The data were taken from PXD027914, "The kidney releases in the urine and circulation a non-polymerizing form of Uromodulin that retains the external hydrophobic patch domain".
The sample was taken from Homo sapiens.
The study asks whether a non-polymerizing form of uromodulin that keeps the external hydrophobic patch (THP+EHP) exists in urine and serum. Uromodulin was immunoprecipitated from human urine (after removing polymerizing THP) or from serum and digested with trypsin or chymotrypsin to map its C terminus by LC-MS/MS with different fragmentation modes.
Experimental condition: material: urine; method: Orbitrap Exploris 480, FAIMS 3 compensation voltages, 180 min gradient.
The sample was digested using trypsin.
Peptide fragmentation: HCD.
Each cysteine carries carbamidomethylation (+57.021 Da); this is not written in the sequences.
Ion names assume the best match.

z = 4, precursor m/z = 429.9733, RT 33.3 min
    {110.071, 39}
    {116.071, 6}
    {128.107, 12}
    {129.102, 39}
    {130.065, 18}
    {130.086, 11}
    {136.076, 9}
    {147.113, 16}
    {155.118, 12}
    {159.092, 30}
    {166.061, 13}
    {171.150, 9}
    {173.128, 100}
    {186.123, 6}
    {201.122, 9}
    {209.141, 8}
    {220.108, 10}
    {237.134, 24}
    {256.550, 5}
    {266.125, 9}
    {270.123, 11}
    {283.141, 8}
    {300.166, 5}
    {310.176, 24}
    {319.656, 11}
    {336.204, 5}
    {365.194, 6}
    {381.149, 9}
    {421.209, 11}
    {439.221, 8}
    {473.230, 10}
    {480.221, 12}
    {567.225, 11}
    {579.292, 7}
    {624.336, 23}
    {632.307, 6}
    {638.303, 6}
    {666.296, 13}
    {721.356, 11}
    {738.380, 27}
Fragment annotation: 147.113 (y1) | 310.176 (y2) | 439.221 (y3) | 624.336 (y5) | 738.380 (y6) | 473.230 (y11+++) | 201.122 (b2) | 129.102 (y1-H2O) | 130.086 (y1-NH3) | 421.209 (y3-H2O) | 721.356 (y6-NH3) | 632.307 (y10-NH3++) | 173.128 (a2) | 186.123 (GK internal) | 209.141 (VH-CO internal) | 237.134 (VH internal) | 266.125 (HQ internal) | 300.166 (NGK internal) | 336.204 (VVH internal) | 365.194 (VHQ internal) | 381.149 (HQD internal) | 480.221 (VHQD internal) | 110.071 (H immonium) | 136.076 (Y immonium) | 159.092 (W immonium)
Proposed peptide: TVVHQDWLNGKEYK
Certainty: very strong, 99%
Theoretical neutral mass: 1715.8631 Da
Intensity explained: 75%
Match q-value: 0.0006
Protein match: Immunoglobulin heavy constant gamma 2 (IGHG2, P01859)
Protein positions: 186-199
Termini: one end was not made by the enzyme
Order not shown by the fragments: T1-V2, H4-L8, G10-K11